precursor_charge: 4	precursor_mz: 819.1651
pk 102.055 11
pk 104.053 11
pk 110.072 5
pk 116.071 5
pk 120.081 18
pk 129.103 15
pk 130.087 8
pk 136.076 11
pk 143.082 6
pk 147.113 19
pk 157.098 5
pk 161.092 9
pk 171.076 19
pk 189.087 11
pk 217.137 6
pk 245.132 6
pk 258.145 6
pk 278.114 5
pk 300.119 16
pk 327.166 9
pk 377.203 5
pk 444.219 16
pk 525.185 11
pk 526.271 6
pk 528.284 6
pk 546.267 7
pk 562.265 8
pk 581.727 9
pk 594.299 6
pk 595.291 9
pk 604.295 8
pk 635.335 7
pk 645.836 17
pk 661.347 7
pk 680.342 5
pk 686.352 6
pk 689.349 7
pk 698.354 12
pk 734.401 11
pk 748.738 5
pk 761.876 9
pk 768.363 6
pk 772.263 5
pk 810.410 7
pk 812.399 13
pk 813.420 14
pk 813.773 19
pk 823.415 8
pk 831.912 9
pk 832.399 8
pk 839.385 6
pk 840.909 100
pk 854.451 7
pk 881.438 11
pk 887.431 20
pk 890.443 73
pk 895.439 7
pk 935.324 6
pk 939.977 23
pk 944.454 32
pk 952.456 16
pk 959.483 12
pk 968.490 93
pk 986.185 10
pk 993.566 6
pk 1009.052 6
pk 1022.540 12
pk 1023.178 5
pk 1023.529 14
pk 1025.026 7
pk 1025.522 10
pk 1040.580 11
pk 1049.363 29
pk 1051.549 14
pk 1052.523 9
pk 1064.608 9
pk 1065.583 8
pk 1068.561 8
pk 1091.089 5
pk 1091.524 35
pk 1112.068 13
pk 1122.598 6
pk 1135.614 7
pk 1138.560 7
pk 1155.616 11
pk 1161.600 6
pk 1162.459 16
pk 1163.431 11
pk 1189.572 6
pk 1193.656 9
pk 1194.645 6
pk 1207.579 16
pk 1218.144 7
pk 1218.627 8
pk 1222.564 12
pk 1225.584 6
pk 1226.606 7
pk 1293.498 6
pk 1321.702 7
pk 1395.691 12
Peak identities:
| m/z | ion |
|---|---|
| 102.055 | imm(E) |
| 110.072 | imm(H) |
| 120.081 | imm(F) |
| 129.103 | y1-H2O |
| 130.087 | y1-NH3 |
| 147.113 | y1 |
| 157.098 | internal GV |
| 161.092 | a2 |
| 171.076 | b2-H2O |
| 189.087 | b2 |
| 258.145 | internal SIG |
| 300.119 | b3-H2O |
| 526.271 | b10(2+) |
| 528.284 | y4 |
| 604.295 | b12-H2O(2+) |
| 635.335 | internal PCAHLL |
| 686.352 | y6 |
| 689.349 | b14-H2O(2+) |
| 698.354 | b14(2+) |
| 761.876 | y13(2+) |
| 812.399 | y14(2+) |
| 823.415 | y7 |
| 831.912 | y15-H2O(2+) |
| 832.399 | y15-NH3(2+) |
| 839.385 | b8 |
| 840.909 | y15(2+) |
| 881.438 | y16-H2O(2+) |
| 890.443 | y16(2+) |
| 939.977 | y17(2+) |
| 952.456 | b9 |
| 959.483 | y18-H2O(2+) |
| 968.490 | y18(2+) |
| 986.185 | y28(3+) |
| 1025.026 | y19(2+) |
| 1025.522 | y19(2+) 13C |
| 1068.561 | y20(2+) |
| 1112.068 | y21(2+) |
| 1138.560 | b11 |
| 1161.600 | y22(2+) |
| 1207.579 | b12-H2O |
| 1218.144 | y23(2+) |
| 1225.584 | b12 |
| 1395.691 | b14 |
First choice: STEPCAHLLVSSIGVVGTAEQNRTHSASFFK, firm
Formula: C142H225N41O46S
Monoisotopic mass: 3272.6248 Da
Precursor mass error: +2.0 ppm
Explained intensity: 54%
Neutral mass: 3272.631 Da
Residues the ladder does not order: S1-T2, P4-L8, A19-T24, S26-A27, S28-F30

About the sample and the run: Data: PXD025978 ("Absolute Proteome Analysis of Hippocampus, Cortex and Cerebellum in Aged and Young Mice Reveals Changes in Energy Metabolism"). The sample material stems from Mus musculus. Sample conditions: strain: C57BL/10J; extract: SDS lysate, MED FASP LysC and trypsin digest. Proteins were proteolysed with trypsin. Spectra were recorded on Q Exactive HF using HCD fragmentation.